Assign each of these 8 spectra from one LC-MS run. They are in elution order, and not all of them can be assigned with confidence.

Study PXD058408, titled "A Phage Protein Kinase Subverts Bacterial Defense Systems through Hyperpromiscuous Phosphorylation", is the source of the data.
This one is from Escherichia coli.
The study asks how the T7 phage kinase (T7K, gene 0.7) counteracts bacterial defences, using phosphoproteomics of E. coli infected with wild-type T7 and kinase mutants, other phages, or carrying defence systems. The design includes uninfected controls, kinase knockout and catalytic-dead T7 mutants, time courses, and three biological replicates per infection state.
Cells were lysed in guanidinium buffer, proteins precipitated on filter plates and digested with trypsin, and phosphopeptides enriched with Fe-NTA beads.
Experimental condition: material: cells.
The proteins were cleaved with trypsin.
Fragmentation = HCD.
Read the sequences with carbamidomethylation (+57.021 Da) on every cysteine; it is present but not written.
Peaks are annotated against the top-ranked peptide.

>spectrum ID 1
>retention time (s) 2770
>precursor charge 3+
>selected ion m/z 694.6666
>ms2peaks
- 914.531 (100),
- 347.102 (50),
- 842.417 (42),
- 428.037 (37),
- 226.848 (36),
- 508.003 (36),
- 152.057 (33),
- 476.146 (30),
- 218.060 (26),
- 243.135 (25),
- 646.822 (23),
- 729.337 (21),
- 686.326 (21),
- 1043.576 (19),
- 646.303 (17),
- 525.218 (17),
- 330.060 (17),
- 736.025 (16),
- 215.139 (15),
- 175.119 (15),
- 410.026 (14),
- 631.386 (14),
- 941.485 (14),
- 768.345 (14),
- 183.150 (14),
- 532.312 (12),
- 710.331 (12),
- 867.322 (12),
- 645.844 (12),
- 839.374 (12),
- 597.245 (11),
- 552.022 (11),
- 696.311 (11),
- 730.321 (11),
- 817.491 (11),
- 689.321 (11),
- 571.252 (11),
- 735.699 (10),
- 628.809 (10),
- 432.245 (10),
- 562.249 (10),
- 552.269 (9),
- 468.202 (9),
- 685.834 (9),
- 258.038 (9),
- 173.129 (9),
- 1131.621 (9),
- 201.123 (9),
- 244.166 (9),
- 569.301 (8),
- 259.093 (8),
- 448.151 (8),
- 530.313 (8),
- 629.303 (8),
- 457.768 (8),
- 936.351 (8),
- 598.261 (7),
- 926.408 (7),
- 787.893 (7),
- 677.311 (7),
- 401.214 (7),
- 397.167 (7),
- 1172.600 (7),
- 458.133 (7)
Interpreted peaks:
432.25,y4
569.30,y5 +H
729.34,y6 +C
842.42,y7 +I
941.49,y8 +V
397.17,b4
468.20,b5 +A
597.25,b6 +E
710.33,b7 +I
839.37,b8 +E
926.41,b9 +S
571.25,b11^2 +NT
552.27,y5-NH3
562.25,b11-H2O^2
Call: MGAHAEIESNTVICHGVEK (firm)
Calculated mass: 2080.9670 Da
Mass error: +5.3 ppm
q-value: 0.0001
Organism: Escherichia coli
Order taken from the database: M1-H4, N10-T11, G16-K19

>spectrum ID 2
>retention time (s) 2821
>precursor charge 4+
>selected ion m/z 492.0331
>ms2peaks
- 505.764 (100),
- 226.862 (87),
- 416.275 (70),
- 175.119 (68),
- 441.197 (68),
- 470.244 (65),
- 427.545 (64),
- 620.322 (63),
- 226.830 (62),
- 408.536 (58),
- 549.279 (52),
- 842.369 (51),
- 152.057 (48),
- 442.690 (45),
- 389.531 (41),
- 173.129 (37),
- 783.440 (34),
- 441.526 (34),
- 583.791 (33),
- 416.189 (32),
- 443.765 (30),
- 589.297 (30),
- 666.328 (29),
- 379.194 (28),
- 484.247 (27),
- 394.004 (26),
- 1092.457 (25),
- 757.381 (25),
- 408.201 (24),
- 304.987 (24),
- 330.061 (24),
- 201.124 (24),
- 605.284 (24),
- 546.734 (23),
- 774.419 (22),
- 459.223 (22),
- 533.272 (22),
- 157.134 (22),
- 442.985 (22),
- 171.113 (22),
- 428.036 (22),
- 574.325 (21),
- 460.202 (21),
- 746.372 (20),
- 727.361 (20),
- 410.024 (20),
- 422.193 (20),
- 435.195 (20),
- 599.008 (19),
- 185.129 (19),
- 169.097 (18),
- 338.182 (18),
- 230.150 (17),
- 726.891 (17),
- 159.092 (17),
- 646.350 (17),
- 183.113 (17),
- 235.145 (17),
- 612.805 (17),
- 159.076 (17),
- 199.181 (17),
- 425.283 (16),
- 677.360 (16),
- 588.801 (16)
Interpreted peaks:
677.36,y11^2
726.89,y12^2 +V
783.44,y13^2 +L
599.01,y15^3 +TK
171.11,b2 +AV
416.19,y7-NH3^2
774.42,y13-H2O^2
159.09,imm(W)
Call: AVTKLVLVRHGESQWNK (good)
Calculated mass: 1964.0956 Da
Mass error: +3.9 ppm
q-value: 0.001
Organism: Escherichia coli
Order taken from the database: A1-V2, T3-K4, L7-K17

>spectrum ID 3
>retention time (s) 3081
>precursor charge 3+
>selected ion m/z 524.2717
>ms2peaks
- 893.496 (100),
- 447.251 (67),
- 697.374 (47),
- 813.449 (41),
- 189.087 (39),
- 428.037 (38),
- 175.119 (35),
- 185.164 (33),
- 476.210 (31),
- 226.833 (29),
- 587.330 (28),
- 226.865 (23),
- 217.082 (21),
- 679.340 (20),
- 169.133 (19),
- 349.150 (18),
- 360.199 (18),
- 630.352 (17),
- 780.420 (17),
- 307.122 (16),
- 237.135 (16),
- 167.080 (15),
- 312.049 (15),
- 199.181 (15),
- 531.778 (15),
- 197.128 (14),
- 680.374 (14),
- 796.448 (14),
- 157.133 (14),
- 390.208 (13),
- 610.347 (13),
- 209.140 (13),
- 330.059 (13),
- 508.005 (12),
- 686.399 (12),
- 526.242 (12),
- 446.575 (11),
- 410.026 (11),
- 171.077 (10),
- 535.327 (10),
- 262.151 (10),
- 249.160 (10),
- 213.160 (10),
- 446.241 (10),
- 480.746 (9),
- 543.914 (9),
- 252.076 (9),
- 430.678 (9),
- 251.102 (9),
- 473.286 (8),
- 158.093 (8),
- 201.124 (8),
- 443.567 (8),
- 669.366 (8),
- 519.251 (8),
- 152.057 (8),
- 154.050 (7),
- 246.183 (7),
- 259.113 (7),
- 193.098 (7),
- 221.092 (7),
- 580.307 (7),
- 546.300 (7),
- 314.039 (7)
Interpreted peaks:
175.12,y1 +R
610.35,y5
697.37,y6 +S
796.45,y7 +V
893.50,y8 +P
447.25,y8^2
217.08,b2 +SE
158.09,y1-NH3
390.21,y7-NH3^2
189.09,a2
349.15,internal QGY
Call: SEQGYIPVSGHLQR (good)
Calculated mass: 1569.7900 Da
Mass error: +2.1 ppm
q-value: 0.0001
Organism: Escherichia coli
Order taken from the database: S1-E2, Q3-I6, G10-Q13

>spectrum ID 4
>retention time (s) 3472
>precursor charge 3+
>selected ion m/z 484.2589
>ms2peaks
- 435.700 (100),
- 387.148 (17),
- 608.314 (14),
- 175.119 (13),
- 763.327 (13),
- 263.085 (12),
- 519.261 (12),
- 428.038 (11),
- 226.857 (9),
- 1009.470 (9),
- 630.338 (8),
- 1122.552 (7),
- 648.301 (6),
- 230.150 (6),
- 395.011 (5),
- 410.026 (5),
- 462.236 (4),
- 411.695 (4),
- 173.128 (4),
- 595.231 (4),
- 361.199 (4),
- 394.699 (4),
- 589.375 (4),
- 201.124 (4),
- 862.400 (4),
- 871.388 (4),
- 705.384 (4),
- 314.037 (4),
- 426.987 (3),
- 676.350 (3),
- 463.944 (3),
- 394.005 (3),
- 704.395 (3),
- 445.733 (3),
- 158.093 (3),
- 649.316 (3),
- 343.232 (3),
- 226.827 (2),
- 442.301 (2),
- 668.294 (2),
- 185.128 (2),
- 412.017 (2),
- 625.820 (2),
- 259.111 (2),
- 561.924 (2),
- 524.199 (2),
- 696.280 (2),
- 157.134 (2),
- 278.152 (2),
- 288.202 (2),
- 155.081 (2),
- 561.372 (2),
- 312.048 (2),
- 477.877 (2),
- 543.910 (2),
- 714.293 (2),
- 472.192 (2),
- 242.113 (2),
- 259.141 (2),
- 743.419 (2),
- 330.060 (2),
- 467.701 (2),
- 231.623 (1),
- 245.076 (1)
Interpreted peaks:
278.15,y2 +MK
462.24,y4 +PS
231.62,y4^2
519.26,y5 +G
648.30,y6 +E
763.33,y7 +D
862.40,y8 +V
1009.47,y9 +F
1122.55,y10 +I
625.82,y11^2 +K
676.35,y12^2 +T
201.12,b2 +VT
442.30,b4 +KI
589.38,b5 +F
173.13,a2
242.11,internal GPS
343.23,internal TKI
Call: VTKIFVDEGPSMK (firm)
Calculated mass: 1449.7538 Da
Mass error: +0.8 ppm
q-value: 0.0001
Organism: Escherichia coli
Order taken from the database: P10-S11, M12-K13

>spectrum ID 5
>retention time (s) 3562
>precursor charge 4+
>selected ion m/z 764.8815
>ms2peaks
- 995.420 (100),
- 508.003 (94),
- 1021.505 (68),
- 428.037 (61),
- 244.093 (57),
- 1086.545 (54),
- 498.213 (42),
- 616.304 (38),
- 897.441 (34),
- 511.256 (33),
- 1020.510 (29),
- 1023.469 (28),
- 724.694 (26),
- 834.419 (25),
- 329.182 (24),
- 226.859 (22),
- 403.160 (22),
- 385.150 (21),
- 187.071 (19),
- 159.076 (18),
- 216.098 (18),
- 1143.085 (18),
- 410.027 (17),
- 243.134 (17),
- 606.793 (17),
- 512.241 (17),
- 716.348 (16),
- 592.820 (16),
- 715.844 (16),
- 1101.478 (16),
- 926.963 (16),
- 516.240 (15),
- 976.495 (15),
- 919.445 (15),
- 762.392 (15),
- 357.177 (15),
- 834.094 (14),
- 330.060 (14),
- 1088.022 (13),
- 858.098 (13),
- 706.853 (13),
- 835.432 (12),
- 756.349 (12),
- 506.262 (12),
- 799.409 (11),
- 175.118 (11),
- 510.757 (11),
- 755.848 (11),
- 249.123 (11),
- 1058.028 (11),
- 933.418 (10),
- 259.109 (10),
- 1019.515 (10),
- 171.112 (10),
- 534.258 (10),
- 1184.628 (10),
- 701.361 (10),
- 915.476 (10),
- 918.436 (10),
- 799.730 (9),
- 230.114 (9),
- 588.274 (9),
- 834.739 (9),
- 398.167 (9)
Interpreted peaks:
1184.63,y12
592.82,y12^2
834.42,y17^2
926.96,y19^2 +NA
976.50,y20^2 +V
1058.03,y21^2 +Y
1086.55,y22^2 +G
724.69,y22^3
1143.09,y23^2 +I
762.39,y23^3
834.09,y25^3 +SQ
187.07,b2 +DA
244.09,b3 +G
357.18,b4 +I
159.08,a2
216.10,a3
329.18,a4
Call: DAGIEASQIGYVNAHGTSTPAGDKAEAQAVK (good)
Calculated mass: 3055.4847 Da
Mass error: +4.0 ppm
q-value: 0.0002
Organism: Escherichia coli
Order taken from the database: D1-A2, E5-A6, S7-Q8, N13-A14, H15-T19, P20-K31

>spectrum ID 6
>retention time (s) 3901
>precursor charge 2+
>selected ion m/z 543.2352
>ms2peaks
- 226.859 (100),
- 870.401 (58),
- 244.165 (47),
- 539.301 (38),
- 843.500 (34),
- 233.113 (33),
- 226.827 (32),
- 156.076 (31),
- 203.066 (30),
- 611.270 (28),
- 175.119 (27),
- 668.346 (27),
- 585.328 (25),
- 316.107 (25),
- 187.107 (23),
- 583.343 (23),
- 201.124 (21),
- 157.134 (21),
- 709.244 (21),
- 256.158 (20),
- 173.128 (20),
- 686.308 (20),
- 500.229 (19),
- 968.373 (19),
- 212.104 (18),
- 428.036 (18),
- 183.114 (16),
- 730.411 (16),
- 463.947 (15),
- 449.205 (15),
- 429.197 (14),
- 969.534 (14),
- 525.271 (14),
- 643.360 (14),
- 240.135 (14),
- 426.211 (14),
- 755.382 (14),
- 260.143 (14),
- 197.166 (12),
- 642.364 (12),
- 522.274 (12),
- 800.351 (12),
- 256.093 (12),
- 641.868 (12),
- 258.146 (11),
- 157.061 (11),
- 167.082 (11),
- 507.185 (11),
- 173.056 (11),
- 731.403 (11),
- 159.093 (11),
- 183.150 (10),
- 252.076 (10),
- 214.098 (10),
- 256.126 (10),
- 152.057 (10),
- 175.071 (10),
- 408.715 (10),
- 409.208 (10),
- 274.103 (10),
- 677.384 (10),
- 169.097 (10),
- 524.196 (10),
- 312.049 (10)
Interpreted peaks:
156.08,y1 +H
316.11,y2 +C
500.23,y4 +AI
686.31,y5 +W
800.35,y6 +N
449.21,y7^2 +P
159.09,imm(W)
Call: MGPNWAICH (good)
Calculated mass: 1084.4583 Da
Mass error: -2.2 ppm
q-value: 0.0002
Order taken from the database: M1-G2, A6-I7

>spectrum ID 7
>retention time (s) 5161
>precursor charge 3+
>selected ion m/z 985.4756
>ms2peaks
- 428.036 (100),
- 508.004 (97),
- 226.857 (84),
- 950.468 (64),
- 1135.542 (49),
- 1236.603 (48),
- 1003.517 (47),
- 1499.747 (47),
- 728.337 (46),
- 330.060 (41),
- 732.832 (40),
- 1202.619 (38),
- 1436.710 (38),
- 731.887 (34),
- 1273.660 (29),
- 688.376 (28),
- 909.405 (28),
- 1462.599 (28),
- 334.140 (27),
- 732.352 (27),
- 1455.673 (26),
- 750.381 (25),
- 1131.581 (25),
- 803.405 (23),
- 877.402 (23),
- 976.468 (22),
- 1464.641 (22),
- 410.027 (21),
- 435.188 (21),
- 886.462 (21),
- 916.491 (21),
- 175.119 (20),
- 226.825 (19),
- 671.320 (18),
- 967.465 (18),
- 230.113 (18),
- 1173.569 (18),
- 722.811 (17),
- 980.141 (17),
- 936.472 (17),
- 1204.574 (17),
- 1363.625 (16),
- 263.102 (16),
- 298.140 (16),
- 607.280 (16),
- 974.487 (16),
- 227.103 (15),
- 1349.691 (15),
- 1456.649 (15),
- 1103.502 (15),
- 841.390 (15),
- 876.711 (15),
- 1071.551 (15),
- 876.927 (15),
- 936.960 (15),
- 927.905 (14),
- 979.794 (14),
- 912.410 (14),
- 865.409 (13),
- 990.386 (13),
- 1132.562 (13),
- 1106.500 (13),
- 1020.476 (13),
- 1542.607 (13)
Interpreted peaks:
175.12,y1 +R
688.38,y6
803.41,y7 +D
916.49,y8 +L
1003.52,y9 +S
1131.58,y10 +Q
1202.62,y11 +A
1273.66,y12 +A
1499.75,y14 +PE
750.38,y14^2
263.10,b2 +FD
334.14,b3 +A
974.49,b8
1103.50,b9 +E
1204.57,b10 +T
671.32,b11^2 +H
1455.67,b12 +N
728.34,b12^2
841.39,b14^2 +PE
912.41,b16^2 +AA
976.47,b17^2 +Q
967.47,b17-H2O^2
979.79,precursor-NH3^3
298.14,internal PEA
Call: FDALYNHLETHNPEAAQSLDNALTNR (firm)
Calculated mass: 2953.3955 Da
Mass error: +3.2 ppm
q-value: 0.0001
Order taken from the database: F1-D2, L4-L8, P13-E14, N21-N25
Further peaks fit a co-eluting peptide: FTGEVSLTGQPFVM(+15.99)EPSK, charge 2, m/z 985.48; its peaks: b4 435.19, y5 607.28, y8 950.47, y11 1236.60, y12 1349.69, y13 1436.71

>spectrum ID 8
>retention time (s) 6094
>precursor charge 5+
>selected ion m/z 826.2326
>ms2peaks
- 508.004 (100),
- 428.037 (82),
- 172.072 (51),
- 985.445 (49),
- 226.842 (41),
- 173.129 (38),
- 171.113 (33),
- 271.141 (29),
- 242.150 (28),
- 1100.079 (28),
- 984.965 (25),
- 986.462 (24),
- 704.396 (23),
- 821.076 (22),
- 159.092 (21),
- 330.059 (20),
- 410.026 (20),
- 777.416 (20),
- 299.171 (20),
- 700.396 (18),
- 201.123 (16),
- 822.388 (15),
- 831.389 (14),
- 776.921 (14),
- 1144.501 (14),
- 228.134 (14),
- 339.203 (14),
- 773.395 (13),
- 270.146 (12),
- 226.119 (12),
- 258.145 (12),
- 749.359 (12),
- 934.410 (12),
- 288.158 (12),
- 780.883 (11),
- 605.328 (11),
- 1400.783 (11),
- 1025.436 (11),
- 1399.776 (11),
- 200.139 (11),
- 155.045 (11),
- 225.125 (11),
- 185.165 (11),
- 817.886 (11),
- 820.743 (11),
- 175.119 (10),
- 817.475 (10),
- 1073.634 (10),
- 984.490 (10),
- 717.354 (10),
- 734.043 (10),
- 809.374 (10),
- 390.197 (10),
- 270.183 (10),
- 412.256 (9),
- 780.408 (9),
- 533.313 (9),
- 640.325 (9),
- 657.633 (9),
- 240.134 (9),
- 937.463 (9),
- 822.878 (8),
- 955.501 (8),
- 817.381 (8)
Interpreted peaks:
390.20,y4
1073.63,y10
1399.78,y13 +PTQ
700.40,y13^2
780.41,y14^2 +C
1100.08,y21^2
172.07,b2 +GN
271.14,b3 +V
155.05,b2-NH3
1400.78,y13 iso1
Call: GNVINLSLGFSHPVDHQLPAGITAECPTQTEIVLKGADK (tentative)